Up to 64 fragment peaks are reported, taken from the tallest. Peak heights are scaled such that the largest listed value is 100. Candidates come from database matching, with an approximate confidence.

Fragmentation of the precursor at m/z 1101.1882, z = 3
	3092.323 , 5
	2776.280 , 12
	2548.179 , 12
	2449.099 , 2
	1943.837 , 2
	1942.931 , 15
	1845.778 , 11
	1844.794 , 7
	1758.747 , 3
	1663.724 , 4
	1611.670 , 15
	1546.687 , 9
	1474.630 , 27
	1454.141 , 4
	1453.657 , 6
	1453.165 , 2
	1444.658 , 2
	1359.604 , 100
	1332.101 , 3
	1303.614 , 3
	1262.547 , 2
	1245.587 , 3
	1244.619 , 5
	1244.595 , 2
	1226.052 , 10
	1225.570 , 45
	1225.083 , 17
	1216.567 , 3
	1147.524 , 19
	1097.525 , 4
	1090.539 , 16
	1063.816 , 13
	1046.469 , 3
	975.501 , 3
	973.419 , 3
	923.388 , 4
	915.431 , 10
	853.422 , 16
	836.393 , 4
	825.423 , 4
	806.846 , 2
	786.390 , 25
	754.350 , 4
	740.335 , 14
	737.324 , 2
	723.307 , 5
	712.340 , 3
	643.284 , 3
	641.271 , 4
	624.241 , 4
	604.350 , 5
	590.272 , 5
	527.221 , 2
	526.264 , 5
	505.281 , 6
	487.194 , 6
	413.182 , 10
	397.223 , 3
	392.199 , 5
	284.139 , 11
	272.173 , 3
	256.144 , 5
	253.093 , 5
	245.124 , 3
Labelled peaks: 253.093 -> int(HD), 256.144 -> int(PW-CO), 272.173 -> y2, 284.139 -> int(PW), 392.199 -> int(PFF), 397.223 -> b3, 413.182 -> int(PWE), 487.194 -> int(SFHD), 505.281 -> int(PFFL), 526.264 -> b4, 527.221 -> int(PWEN), 590.272 -> y5, 604.350 -> int(PFFLV), 641.271 -> int(PWENN), 737.324 -> b6-NH3, 740.335 -> int(PWENNV), 754.350 -> b6, 786.390 -> y7, 825.423 -> a7, 836.393 -> b7-NH3, 853.422 -> b7, 915.431 -> y8, 923.388 -> y16²⁺, 1046.469 -> y9, 1097.525 -> b9, 1147.524 -> y10, 1216.567 -> y21-NH3²⁺, 1225.083 -> y21²⁺, 1244.619 -> b10, 1262.547 -> y11, 1359.604 -> y12, 1444.658 -> y25-NH3²⁺, 1453.165 -> y25²⁺, 1474.630 -> y13, 1611.670 -> y14, 1758.747 -> y15, 1845.778 -> y16, 1942.931 -> b16, 2449.099 -> y21, 2548.179 -> y22, 2776.280 -> y24
Candidate: IPWENNVPFFLVSFHDPDTMEPVSAC(+57.02)PR
Chance of being right: 0.99
Modifications: carbamidomethylation on C26 | Backbone bonds with an ion: 18 of 27 | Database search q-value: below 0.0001 | Protein match: Glutamine synthetase (SMACR_05987, A0A8S8ZW67) | Precursor neutral mass: 3300.543 Da | Residues whose order the peaks leave open: I1-W3, P8-F9, L11-V12, P22-V23, S24-C26, P27-R28

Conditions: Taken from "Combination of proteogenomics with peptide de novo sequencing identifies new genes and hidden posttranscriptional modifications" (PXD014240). Sample species: Sordaria macrospora. Conditions of this sample: strain: R19027 (wild type); genotype: wild type; genome: PRJNA391581; material: mycelium; time: 7 days; medium: BMM liquid medium; method: trypsin digestion, pH 8. Cleaved with trypsin.